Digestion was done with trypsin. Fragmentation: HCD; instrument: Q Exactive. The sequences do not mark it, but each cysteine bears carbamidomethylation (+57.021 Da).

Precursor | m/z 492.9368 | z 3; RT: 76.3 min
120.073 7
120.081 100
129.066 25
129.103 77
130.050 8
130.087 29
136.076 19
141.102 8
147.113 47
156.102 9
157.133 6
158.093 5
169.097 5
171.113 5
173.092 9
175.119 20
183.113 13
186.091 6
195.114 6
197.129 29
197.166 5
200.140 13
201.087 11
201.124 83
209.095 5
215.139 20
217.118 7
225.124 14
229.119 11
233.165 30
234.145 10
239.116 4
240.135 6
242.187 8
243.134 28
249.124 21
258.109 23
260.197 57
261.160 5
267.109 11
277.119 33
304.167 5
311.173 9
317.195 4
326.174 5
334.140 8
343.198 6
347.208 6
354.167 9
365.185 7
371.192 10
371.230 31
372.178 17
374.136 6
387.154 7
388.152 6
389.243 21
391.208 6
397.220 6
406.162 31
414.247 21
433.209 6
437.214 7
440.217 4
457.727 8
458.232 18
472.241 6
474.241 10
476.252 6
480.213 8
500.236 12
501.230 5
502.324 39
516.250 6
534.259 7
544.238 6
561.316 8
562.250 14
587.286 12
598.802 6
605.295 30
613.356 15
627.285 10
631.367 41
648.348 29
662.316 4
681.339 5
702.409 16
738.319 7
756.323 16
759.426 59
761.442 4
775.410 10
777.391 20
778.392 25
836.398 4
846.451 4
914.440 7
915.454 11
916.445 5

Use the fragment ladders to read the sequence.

Charge 3+ and m/z 492.9368 put the neutral mass of the precursor at 1475.789 Da.

y series, reading in from the C-terminus, initial value water plus a proton (19.018):
y1 147.113: +128.095 = K
y2 260.197: +113.084 = L/I
y3 389.243: +129.046 = E
y4 502.324: +113.081 = L/I
y5 631.367: +129.043 = E
y6 702.409: +71.042 = A
y7 759.426: +57.017 = G
Intact peptide (MH+) less the final y ion: 717.37 = an open gap

b ions, from the N-terminus, starting at a proton (1.007):
b2 200.140: +199.133 = perhaps A + K (order unknown)
b3 347.208: +147.068 = F
b4 476.252: +129.044 = E
b5 605.295: +129.043 = E

Joining the ladders at b 605.295 and y 759.426: 113.08 = L/I

The steps fix {199.133}FEELGAELELK, where a mass stands for residues that they leave open. Read L as L or I.

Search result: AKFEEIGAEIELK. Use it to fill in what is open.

Gap 199.133 -> AK (199.132)
Whole peptide: calculated 1475.787 Da, measured 1475.789.

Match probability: 99%
Fragment assignments: 120.081 -> imm. F | 129.103 -> y1-H2O+ | 130.087 -> y1-NH3+ | 147.113 -> y1+ | 183.113 -> b2-NH3+ | 200.140 -> b2+ | 242.187 -> y2-H2O+ | 258.109 -> int(GAE) | 260.197 -> y2+ | 347.208 -> b3+ | 354.167 -> int(EEI-H2O) | 371.192 -> int(EIGA) | 371.230 -> y3-H2O+ | 372.178 -> int(EEI) | 388.152 -> int(FEE-H2O) | 389.243 -> y3+ | 406.162 -> int(FEE) | 476.252 -> b4+ | 502.324 -> y4+ | 534.259 -> int(KFEE) | 587.286 -> b5-H2O+ | 605.295 -> b5+ | 613.356 -> y5-H2O+ | 631.367 -> y5+ | 702.409 -> y6+ | 759.426 -> y7+